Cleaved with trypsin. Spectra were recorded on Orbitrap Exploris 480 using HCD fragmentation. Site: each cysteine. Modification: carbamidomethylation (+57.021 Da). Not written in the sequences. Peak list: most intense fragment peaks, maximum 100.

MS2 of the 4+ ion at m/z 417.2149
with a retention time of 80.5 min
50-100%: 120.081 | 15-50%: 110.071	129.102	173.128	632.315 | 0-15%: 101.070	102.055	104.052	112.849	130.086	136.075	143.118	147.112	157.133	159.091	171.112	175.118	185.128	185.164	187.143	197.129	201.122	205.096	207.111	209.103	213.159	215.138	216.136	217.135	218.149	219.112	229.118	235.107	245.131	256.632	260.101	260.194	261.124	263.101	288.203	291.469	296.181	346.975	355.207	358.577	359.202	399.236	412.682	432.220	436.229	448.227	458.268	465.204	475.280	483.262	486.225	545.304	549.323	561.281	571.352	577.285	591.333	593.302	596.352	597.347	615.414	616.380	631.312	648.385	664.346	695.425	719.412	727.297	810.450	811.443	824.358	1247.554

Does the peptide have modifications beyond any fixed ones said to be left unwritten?
No, there is none to report.

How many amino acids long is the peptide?
Length: 14 residues.

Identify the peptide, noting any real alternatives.
FPTEHMLDVIQHAK (very strong)

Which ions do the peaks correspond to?
imm F (120.081), imm H (110.071), y1-H2O (129.102), y2-NH3 (201.122), y5 (596.352), imm M (104.052), y7 (810.450), y1 (147.112), a2 (217.135), y4 (483.262), imm E (102.055), y1-NH3 (130.086), imm Q (101.070), y6 (695.425), y3 (355.207), b8 2+ (486.225), b2 (245.131), y2 (218.149)

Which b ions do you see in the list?
b2 and b8.

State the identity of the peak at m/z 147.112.
It is y1 at m/z 147.112: the last residue (K), charge 1+.